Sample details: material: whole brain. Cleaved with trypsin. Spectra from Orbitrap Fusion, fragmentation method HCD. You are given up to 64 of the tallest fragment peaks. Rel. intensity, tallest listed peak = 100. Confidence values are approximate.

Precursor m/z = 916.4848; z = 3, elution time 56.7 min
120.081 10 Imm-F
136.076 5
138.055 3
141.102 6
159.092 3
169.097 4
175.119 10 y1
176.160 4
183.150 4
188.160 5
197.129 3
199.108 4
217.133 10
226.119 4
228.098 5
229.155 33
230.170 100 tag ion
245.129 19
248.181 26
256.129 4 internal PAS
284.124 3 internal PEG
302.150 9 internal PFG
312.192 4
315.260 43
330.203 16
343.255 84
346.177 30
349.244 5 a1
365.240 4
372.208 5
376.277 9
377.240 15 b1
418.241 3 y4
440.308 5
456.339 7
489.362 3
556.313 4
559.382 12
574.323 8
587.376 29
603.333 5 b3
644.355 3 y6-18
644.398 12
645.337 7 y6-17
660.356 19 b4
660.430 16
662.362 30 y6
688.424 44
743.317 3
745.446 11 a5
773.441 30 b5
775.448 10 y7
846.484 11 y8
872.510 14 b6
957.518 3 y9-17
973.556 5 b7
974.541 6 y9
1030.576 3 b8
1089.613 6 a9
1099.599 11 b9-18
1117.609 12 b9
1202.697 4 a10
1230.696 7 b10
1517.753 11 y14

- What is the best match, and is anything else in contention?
  [TMT6plex]-FPEGLVTGSLPASC[Carbamidomethyl]QQALPFGSVR (near certain)

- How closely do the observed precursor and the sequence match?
  The calculated m/z comes out at 916.4845, for an error of +0.4 ppm.

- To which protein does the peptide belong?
  Centrosomal protein of 41 kDa (Cep41, Q4KM37), residues 227 to 250.